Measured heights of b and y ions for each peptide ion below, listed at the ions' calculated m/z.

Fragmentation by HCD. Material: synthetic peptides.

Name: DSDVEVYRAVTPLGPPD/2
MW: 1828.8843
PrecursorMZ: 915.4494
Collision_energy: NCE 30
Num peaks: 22
134.045 2 y1
231.098 38 y2
318.093 8 b3
328.150 100 y3
385.172 27 y4
417.162 4 b4
498.256 2 y5
546.204 4 b5
595.309 37 y6
645.273 3 b6
696.356 20 y7
751.878 2 b14 2+
964.437 6 b8
1022.563 5 y10
1035.474 4 b9
1134.543 23 b10
1185.626 8 y11
1235.590 28 b11
1284.695 3 y12
1413.737 7 y13
1445.727 16 b13
1502.749 31 b14

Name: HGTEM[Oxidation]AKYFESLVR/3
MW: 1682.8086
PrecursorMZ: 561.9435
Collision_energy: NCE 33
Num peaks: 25
175.119 21 y1
195.088 21 b2
274.187 5 y2
286.610 5 b5 2+
296.135 4 b3
386.176 4 b7 2+
387.271 4 y3
425.178 15 b4
457.243 1 y7 2+
467.708 16 b8 2+
474.303 35 y4
521.290 7 y8 2+
556.809 1 y9 2+
572.213 15 b5
603.346 46 y5
630.326 5 y10 2+
643.250 36 b6
694.848 4 y11 2+
745.371 4 y12 2+
750.414 91 y6
771.345 9 b7
773.882 22 y13 2+
913.478 100 y7
1041.573 10 y8
1112.610 5 y9

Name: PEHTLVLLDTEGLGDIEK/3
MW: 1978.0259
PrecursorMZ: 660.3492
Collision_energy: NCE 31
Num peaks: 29
147.113 27 y1
227.103 4 b2
276.155 13 y2
289.650 5 b5 2+
339.184 12 b6 2+
364.162 9 b3
389.239 14 y3
395.727 14 b7 2+
452.269 4 b8 2+
465.209 14 b4
504.266 7 y4
509.782 12 b9 2+
561.288 52 y5
578.293 31 b5
651.843 6 y12 2+
674.372 19 y6
677.362 74 b6
731.393 100 y7
738.391 5 b14 2+
790.446 58 b7
808.443 4 y15 2+
860.436 25 y8
903.530 14 b8
961.484 28 y9
1018.557 13 b9
1076.511 38 y10
1119.604 4 b10
1189.595 13 y11
1305.668 3 b12

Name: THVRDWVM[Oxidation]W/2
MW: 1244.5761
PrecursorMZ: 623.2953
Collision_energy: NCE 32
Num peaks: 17
205.097 24 y1
239.114 54 b2
305.159 8 b5 2+
338.182 13 b3
352.133 47 y2
398.198 39 b6 2+
447.733 53 b7 2+
451.201 2 y3
494.283 7 b4
521.250 46 b8 2+
572.771 8 y8 2+
609.310 38 b5
795.390 53 b6
894.458 100 b7
908.408 14 y6
1007.477 29 y7
1041.493 23 b8

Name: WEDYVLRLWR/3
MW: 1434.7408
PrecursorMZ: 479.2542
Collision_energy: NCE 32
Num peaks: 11
175.119 9 y1
315.695 2 y4 2+
316.129 2 b2
361.198 2 y2
372.237 8 y5 2+
421.772 9 y6 2+
474.282 3 y3
503.303 46 y7 2+
560.817 55 y8 2+
625.338 100 y9 2+
1075.557 1 b8

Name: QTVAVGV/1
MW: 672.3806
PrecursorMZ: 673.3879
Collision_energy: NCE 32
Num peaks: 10
118.086 2 y1
175.108 9 y2
230.114 56 b2
274.176 18 y3
329.182 51 b3
345.213 5 y4
400.219 100 b4
444.282 4 y5
499.287 13 b5
556.309 6 b6

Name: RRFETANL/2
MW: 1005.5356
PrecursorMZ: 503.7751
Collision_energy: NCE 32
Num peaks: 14
132.102 19 y1
246.145 28 y2
295.164 58 b4 2+
313.210 9 b2
317.182 3 y3
345.688 23 b5 2+
381.206 39 b6 2+
425.725 5 y7 2+
438.228 100 b7 2+
460.278 5 b3
589.320 6 b4
761.405 14 b6
850.442 3 y7
875.448 5 b7

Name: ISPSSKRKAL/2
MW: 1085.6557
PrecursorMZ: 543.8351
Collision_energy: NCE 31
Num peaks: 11
201.123 7 b2
351.735 2 y6 2+
395.251 5 y7 2+
443.777 100 y8 2+
478.288 6 b9 2+
487.293 42 y9 2+
615.430 1 y5
702.462 6 y6
789.494 11 y7
886.547 29 y8
973.579 4 y9

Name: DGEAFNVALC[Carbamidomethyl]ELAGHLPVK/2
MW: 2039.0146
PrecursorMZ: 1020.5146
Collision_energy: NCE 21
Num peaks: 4
343.234 100 y3
733.315 50 b7
963.001 50 y18 2+
1307.714 100 y12

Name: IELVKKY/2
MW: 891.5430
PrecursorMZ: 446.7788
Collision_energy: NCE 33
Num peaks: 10
182.081 33 y1
243.134 100 b2
310.176 52 y2
325.715 11 y5 2+
356.218 14 b3
390.237 11 y6 2+
438.271 47 y3
537.340 24 y4
650.424 59 y5
779.466 52 y6

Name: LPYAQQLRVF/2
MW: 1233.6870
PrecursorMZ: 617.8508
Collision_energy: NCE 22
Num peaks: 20
166.086 11 y1
211.144 13 b2
265.155 7 y2
374.207 8 b3
421.256 12 y3
445.245 8 b4
485.777 15 b8 2+
512.782 14 y8 2+
534.340 8 y4
535.311 26 b9 2+
561.309 100 y9 2+
573.303 5 b5
662.398 11 y5
701.362 5 b6
790.457 14 y6
814.446 6 b7
861.494 22 y7
970.547 6 b8
1024.557 31 y8
1121.610 5 y9

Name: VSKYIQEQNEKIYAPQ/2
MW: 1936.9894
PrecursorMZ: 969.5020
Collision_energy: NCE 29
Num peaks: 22
147.076 8 y1
244.129 100 y2
315.166 14 y3
315.203 4 b3
478.266 8 b4
591.350 6 b5
674.349 1 b11 2+
719.409 6 y6
730.891 2 b12 2+
812.422 3 b13 2+
847.941 6 b14 2+
848.451 7 y7
876.452 2 y14 2+
896.467 2 b15 2+
962.494 1 y8
976.510 5 b8
1090.553 3 y9
1219.595 5 y10
1347.690 5 b11
1460.774 7 b12
1623.838 9 b13
1694.875 22 b14